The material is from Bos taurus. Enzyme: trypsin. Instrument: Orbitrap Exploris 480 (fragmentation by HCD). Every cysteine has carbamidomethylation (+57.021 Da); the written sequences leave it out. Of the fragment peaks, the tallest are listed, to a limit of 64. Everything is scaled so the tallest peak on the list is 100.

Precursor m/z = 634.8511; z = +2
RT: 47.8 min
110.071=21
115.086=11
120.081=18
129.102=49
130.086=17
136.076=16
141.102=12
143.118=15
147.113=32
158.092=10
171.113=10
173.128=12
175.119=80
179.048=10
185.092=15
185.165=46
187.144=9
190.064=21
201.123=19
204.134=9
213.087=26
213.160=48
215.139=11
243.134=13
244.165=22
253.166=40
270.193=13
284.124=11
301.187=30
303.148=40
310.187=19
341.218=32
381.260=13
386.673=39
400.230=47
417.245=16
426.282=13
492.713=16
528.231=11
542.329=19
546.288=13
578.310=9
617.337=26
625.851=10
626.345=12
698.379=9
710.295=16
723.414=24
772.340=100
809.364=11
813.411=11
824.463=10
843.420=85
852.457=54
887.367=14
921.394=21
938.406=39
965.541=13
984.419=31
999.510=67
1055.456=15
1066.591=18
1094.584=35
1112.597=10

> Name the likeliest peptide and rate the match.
{"LRGVPAEEIER": "near certain, 99%"}

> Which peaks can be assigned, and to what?
158.092 → y(1)-NH3
175.119 → y(1)
253.166 → b(2)-NH3
270.193 → b(2)
310.187 → b(3)-NH3
417.245 → y(3)
426.282 → b(4)
546.288 → y(4)
578.310 → y(10)^2+
625.851 → parent-H2O^2+
723.414 → b(7)
824.463 → a(8)
843.420 → y(7)
852.457 → b(8)
965.541 → b(9)
999.510 → y(9)
1066.591 → a(10)
1094.584 → b(10)

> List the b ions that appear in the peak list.
b2, b4, b7, b8, b9 and b10.

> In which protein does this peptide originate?
Retinal-specific phospholipid-transporting ATPase ABCA4 (ABCA4, F1MWM0), residues 2037 to 2047.

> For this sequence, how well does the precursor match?
-0.6 ppm, based on a calculated m/z of 634.8515.